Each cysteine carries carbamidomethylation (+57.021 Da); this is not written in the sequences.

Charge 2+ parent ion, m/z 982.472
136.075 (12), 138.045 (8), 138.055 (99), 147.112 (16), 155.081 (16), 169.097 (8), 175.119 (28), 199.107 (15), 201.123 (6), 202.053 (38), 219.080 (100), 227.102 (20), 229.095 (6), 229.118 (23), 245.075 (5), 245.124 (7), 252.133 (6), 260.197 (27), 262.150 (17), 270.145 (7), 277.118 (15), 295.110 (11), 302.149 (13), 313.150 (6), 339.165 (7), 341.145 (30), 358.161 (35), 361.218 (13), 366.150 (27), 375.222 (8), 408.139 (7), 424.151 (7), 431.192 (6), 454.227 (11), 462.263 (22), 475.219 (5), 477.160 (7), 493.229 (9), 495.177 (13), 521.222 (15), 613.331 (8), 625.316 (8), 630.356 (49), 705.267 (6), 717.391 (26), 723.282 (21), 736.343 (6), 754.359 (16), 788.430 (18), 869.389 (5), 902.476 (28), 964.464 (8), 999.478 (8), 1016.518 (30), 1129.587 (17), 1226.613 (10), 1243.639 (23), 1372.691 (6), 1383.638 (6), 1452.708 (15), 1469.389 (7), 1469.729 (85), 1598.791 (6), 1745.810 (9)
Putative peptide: AM(+15.99)FEPENLNNASPATVSR
Match probability: 99%
Modifications: oxidation on M2
Molecular formula: C82H130N24O30S
Monoisotopic mass: 1962.9105 Da
Cleavages seen: 15 of 17
Precursor neutral mass: 1962.929 Da
Order not shown by the fragments: A1-M2, P13-A14
Peak identities: b2 (219.08), y14 (1469.73), y6 (630.36), int. PEN (341.15), y10 (1016.52), y1 (175.12), y9 (902.48), b3 (366.15), y7 (717.39), y12 (1243.64), y4 (462.26), int. EP (227.10), y8 (788.43), y2 (262.15), y11 (1129.59), b2-CH4SO (155.08), int. EP-CO (199.11), y14-NH3 (1452.71), int. FE (277.12), b3-CH4SO (302.15), y3 (361.22), int. M(+15.99)F (295.11), int. PENL (454.23), y12-NH3 (1226.61), y10-NH3 (999.48), int. PA (169.10), y6-NH3 (613.33), int. M(+15.99)FE (424.15), int. PAT (270.15), y2-NH3 (245.12), y13 (1372.69), y15 (1598.79), int. NN (229.10), int. TV (201.12), b4-CH4SO (431.19), int. PAT-H2O (252.13)

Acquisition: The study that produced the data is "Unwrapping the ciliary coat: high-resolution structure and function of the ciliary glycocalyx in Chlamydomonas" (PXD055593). The sample analysed here came from Chlamydomonas reinhardtii. Experimental condition: strain: M32; genotype: wild type; material: isolated cilia. Cleavage enzyme: trypsin. For these measurements the instrument was Q Exactive HF and fragmentation was done by HCD.